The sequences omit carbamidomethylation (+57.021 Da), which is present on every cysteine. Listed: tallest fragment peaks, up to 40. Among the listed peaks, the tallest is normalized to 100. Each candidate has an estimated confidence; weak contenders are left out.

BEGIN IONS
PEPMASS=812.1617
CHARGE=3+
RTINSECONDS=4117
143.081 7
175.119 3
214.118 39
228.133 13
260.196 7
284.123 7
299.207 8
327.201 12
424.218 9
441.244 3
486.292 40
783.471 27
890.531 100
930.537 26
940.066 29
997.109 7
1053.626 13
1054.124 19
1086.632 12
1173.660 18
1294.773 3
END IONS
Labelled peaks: y2 +LK 260.196, y4 +PE 486.292, y18(2+) 890.531, y19(2+) +V 940.066, y21(2+) +NI 1053.626, b2 +AA 143.081, b3 +A 214.118, b4 +L 327.201, b5 +N 441.244, b5-NH3 424.218, a4 299.207, int LN 228.133, y21(2+) iso1 1054.124
Match: AAALNIVPTTTGAAKAVALVLPELK selected as M+2 [strong]
PTMs: none
Elemental formula: C111H194N28O32
Explained intensity: 74%
Bonds covered: 8 of 24
Neutral mass: 2433.463 Da (M+2 peak)

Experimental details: Protease used: trypsin. Mass spectrometer used: Q Exactive HF.